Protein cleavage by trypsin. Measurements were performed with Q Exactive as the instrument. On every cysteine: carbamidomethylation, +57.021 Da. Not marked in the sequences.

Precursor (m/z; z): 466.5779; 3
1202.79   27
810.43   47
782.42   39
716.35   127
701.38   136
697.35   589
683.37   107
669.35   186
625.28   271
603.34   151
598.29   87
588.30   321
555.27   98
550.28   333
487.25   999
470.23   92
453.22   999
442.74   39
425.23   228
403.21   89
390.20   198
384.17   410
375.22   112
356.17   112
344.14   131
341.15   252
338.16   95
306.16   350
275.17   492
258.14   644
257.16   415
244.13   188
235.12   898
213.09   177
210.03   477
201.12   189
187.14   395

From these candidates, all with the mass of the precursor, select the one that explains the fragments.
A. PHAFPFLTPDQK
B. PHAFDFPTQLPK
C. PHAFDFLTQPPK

A (PHAFPFLTPDQK). Matched ions (b and y): 12 for A, 3 for B and 3 for C.

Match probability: 99%
Peak identities: 275.17: y2, 390.20: y3, 487.25: y4, 244.13: y4^2, 588.30: y5, 701.38: y6, 235.12: b2, 306.16: b3, 453.22: b4, 550.28: b5, 697.35: b6, 810.43: b7, 257.16: y2-H2O, 258.14: y2-NH3, 470.23: y4-NH3, 683.37: y6-H2O, 425.23: a4, 669.35: a6, 213.09: int PD, 341.15: int PDQ, 356.17: int HAF